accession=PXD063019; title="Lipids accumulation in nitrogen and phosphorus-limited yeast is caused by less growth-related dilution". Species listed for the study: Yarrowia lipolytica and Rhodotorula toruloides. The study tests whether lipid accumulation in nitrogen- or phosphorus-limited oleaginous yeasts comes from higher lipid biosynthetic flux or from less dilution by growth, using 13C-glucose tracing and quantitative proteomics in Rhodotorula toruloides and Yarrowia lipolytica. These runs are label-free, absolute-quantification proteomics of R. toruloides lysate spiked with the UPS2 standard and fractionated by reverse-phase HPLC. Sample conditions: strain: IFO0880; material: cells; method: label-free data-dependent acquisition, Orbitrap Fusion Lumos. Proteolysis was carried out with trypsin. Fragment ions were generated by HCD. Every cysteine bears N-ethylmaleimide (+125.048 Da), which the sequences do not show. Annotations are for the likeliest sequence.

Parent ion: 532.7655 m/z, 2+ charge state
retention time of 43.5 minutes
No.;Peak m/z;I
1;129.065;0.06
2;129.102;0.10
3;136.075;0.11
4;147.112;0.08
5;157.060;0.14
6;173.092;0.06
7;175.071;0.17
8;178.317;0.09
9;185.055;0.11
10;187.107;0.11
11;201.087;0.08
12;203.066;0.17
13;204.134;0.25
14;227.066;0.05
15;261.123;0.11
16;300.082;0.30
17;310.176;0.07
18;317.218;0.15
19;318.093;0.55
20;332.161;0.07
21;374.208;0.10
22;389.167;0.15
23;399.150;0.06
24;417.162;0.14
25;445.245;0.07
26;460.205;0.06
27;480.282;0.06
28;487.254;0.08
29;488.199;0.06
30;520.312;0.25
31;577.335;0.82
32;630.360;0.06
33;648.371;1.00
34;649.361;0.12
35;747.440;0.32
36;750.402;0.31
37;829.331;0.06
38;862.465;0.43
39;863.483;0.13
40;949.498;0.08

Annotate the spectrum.
  129.102 y1-H2O
  136.075 Y immonium
  147.112 y1
  175.071 a2
  185.055 b2-H2O
  187.107 y2-NH3
  203.066 b2
  204.134 y2
  261.123 internal PY
  300.082 b3-H2O
  317.218 y3
  318.093 b3
  332.161 internal APY
  374.208 internal PYI
  389.167 a4
  399.150 b4-H2O
  417.162 b4
  445.245 internal APYI
  460.205 a5
  480.282 y4
  488.199 b5
  577.335 y5
  648.371 y6
  747.440 y7
  862.465 y8
  949.498 y9

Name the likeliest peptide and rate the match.
N(deam)SDVAPYIGK (0.99)

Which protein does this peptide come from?
60S ribosomal protein L6 (Rt10032_c14g5295, A0A511KLN4, Rhodotorula toruloides), residues 4 to 13; the same sequence is also encoded elsewhere (other genes: 3).